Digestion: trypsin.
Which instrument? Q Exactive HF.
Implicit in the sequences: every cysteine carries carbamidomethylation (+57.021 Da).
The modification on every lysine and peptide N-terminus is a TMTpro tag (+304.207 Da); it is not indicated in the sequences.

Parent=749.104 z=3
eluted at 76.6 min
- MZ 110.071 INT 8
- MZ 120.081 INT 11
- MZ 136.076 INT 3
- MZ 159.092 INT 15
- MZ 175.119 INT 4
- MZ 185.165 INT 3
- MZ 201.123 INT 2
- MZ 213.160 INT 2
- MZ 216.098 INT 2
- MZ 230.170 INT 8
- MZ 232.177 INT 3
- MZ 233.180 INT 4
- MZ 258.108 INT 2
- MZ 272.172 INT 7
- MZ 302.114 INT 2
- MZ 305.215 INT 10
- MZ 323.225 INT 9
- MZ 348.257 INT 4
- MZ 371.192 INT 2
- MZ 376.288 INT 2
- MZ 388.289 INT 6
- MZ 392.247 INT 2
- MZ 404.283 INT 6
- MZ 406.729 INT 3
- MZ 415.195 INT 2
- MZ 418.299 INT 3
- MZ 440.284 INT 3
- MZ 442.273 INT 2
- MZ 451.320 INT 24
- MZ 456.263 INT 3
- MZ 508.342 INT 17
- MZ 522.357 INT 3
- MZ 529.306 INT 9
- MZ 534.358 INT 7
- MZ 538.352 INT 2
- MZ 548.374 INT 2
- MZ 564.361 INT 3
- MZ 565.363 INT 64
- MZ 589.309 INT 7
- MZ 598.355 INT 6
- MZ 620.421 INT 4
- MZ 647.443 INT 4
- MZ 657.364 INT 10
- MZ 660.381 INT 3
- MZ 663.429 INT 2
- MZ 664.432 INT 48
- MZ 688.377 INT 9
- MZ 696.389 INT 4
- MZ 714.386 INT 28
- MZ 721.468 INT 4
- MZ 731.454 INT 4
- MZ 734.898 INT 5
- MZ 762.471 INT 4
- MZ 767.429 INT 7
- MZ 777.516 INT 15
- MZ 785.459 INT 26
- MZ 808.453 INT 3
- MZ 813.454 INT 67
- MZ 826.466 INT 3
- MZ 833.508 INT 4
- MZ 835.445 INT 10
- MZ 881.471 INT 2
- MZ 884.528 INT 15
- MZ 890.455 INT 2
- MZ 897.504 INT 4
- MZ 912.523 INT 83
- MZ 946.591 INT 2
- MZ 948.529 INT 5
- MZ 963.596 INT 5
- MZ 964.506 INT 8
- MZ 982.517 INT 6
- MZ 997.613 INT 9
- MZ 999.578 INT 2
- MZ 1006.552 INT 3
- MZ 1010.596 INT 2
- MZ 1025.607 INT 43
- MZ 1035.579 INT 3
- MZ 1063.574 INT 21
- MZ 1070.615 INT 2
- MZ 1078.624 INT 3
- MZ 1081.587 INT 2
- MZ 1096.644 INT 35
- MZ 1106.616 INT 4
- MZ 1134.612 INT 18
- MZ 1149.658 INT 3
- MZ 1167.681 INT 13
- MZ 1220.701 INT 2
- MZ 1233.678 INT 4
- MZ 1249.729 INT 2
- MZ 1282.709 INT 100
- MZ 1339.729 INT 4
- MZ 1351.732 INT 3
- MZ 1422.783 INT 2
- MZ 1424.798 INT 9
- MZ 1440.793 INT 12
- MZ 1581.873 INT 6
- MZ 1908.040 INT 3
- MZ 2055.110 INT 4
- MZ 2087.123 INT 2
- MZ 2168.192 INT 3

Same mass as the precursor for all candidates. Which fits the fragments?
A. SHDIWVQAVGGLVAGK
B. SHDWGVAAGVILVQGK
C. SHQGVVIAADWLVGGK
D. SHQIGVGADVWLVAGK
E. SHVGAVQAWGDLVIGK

(C)
Series b and y, matched ions: 5 for A, 4 for B, 21 for C, 6 for D and 4 for E.

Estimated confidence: firm
What each peak is: 110.071 [immonium H] | 159.092 [immonium W] | 185.165 [internal VI-CO] | 213.160 [internal VI] | 258.108 [internal AAD] | 302.114 [internal DW] | 305.215 [intact tag] | 371.192 [internal IAAD] | 392.247 [b1] | 415.195 [internal DWL] | 451.320 [y1] | 456.263 [internal WLVG] | 508.342 [y2] | 529.306 [b2] | 565.363 [y3] | 657.364 [b3] | 664.432 [y4] | 714.386 [b4] | 734.898 [b11(2+)] | 777.516 [y5] | 785.459 [a5] | 813.454 [b5] | 884.528 [a6] | 912.523 [b6] | 963.596 [y6] | 997.613 [a7] | 1025.607 [b7] | 1078.624 [y7] | 1096.644 [b8] | 1149.658 [y8] | 1167.681 [b9] | 1220.701 [y9] | 1282.709 [b10] | 1581.873 [b12]